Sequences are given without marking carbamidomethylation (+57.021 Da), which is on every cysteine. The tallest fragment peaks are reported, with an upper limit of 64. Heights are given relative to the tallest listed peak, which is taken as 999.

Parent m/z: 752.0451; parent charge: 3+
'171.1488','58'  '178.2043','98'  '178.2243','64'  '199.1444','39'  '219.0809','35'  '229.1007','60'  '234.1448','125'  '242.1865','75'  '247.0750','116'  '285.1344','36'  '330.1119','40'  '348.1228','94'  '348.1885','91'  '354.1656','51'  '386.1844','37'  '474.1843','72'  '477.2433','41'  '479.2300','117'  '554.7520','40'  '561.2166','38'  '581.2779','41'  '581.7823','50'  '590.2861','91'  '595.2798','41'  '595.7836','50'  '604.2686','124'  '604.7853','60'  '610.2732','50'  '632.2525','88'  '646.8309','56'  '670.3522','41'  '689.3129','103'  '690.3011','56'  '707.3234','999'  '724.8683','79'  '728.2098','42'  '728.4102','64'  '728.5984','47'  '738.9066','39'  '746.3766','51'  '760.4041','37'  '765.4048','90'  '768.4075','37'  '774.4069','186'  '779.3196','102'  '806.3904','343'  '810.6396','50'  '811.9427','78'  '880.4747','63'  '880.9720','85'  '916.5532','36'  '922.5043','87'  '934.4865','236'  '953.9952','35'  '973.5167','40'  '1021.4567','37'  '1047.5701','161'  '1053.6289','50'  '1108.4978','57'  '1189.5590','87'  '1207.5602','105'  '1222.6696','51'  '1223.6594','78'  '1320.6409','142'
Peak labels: 219.0809: a2, 229.1007: internal PM, 234.1448: y2, 242.1865: internal IK, 247.0750: b2, 285.1344: internal FH, 330.1119: b3-H2O, 348.1228: b3, 348.1885: y3, 354.1656: y6++, 386.1844: internal TFH, 474.1843: internal PMMN, 477.2433: internal FKNS, 479.2300: y4, 554.7520: b9++, 561.2166: internal PMMNS, 595.2798: b10-H2O++, 595.7836: b10-H2O++ isotope, 610.2732: y5, 632.2525: b5, 689.3129: y6-H2O, 690.3011: y6-NH3, 707.3234: y6, 724.8683: b12++, 746.3766: prec-NH3+++, 765.4048: b13-H2O++, 774.4069: b13++, 779.3196: b6, 806.3904: y7, 811.9427: y14++, 880.4747: y15++, 880.9720: y15++ isotope, 934.4865: y8, 1021.4567: b8, 1047.5701: y9, 1108.4978: b9, 1189.5590: b10-H2O, 1207.5602: b10, 1320.6409: b11
Best hit: MDTFHFKNSVIKVPMMNSK (99%)
PTMs: none; Formula: C100H160N26O27S3; Error: +1.2 ppm; Explained intensity: 76%; Backbone bonds with an ion: 15 of 18; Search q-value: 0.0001; Precursor neutral mass: 2253.113 Da; Residues the ladder does not order: M1-D2, K7-N8, S18-K19

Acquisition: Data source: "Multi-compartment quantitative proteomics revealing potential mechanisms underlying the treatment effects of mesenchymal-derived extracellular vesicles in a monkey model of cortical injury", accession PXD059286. The origin of the sample is Macaca mulatta. Recorded for this sample: material: depleted plasma; health: cortical injury of primary motor cortex; time: 14 days after injury (before second infusion). The enzyme used for digestion was trypsin. Precursors were fragmented using HCD; instrument: Orbitrap Fusion Lumos.